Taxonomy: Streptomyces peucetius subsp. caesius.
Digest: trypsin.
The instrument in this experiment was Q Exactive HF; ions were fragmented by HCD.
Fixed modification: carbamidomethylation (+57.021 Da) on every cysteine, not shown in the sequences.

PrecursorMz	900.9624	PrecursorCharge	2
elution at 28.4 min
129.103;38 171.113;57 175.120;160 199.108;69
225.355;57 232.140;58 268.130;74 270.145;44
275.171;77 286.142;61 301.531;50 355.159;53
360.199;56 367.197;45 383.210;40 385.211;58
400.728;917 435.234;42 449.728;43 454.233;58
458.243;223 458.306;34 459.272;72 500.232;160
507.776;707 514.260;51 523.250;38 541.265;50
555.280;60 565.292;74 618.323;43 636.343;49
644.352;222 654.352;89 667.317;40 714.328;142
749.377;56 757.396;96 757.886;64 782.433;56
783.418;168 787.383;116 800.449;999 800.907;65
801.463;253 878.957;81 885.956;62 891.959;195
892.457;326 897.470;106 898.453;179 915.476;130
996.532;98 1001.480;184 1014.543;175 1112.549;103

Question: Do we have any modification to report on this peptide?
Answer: Yes, the peptide carries deamidation on N10.

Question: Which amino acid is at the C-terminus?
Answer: R = arginine.

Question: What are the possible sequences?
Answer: LSSPTSVDVN[Deamidated]GQRVQGR
Estimated confidence: confident

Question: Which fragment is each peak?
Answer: y1 (175.120); y2 (232.140); y3 (360.199); y4 (459.272); y7 (800.449); y8 (915.476); y8++ (458.243); y9 (1014.543); y9++ (507.776); y10++ (565.292); y14++ (757.396); y15++ (800.907); b4 (385.211); b8 (787.383); b10 (1001.480); y7-NH3 (783.418); y8-NH3 (898.453); y8-NH3++ (449.728); y10-NH3 (1112.549); b3-H2O (270.145); b4-H2O (367.197); b6-H2O (555.280); b7-H2O (654.352); precursor-H2O++ (891.959); precursor-NH3++ (892.457); internal PT-CO (171.113); internal PT (199.108); internal SPT-H2O (268.130); internal SPT (286.142); internal PTSVD (500.232)